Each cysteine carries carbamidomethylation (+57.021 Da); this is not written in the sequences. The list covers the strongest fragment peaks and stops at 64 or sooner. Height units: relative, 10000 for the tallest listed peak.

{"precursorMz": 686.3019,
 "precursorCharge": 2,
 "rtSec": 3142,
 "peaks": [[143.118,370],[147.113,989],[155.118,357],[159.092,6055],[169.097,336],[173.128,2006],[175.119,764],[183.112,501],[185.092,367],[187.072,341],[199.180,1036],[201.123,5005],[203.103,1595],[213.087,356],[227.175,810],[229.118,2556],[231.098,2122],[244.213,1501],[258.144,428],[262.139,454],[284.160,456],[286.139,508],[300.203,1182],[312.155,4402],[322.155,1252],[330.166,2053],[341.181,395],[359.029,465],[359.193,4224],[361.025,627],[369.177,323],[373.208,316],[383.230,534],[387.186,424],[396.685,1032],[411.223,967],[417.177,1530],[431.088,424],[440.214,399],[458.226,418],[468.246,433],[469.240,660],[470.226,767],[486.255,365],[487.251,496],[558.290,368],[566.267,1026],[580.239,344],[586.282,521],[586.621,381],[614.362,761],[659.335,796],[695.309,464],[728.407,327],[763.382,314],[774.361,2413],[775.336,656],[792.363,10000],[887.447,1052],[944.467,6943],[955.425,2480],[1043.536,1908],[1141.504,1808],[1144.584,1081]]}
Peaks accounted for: 175.12: y1; 566.27: y4; 695.31: y5; 792.36: y6; 396.69: y6^2; 955.43: y7; 1141.50: y8; 231.10: b2; 417.18: b3; 580.24: b4; 775.34: y6-NH3; 213.09: b2-H2O; 203.10: a2; 159.09: immonium W
Candidate: TEWYPEYNNR
Reliability: very high
PTMs: none | Elemental formula: C62H82N16O20 | Monoisotopic mass: 1370.5891 Da | Matched intensity: 35% | Bond coverage: 6 of 9 | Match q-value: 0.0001 | Protein match: Galactose-inhibitable lectin, putative (EHI_058330, C4M5G9) | Position in protein: 195-204 | Organism: Entamoeba histolytica | Neutral mass: 1370.589 Da | Residues whose order the peaks leave open: T1-E2, Y7-N9
Probable second peptide in the scan: DLTVGIDTAQPDK (2+), giving 147.11: y1; 229.12: b2; 262.14: y2; 330.17: b3; 359.19: y3; 486.26: b5; 487.25: y4; 558.29: y5; 659.34: y6; 774.36: y7; 887.45: y8; 944.47: y9; 1043.54: y10; 1144.58: y11

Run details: The sample comes from Entamoeba histolytica HM-1:IMSS. Sample conditions: strain: HM-1:IMSS; material: trophozoites; genotype: HA-EhRacM overexpression; treatment: DSP crosslinking; medium: BIS medium; extract: anti-HA co-immunoprecipitation eluate. Proteolytic enzyme: trypsin. Data acquired on Orbitrap Fusion Lumos.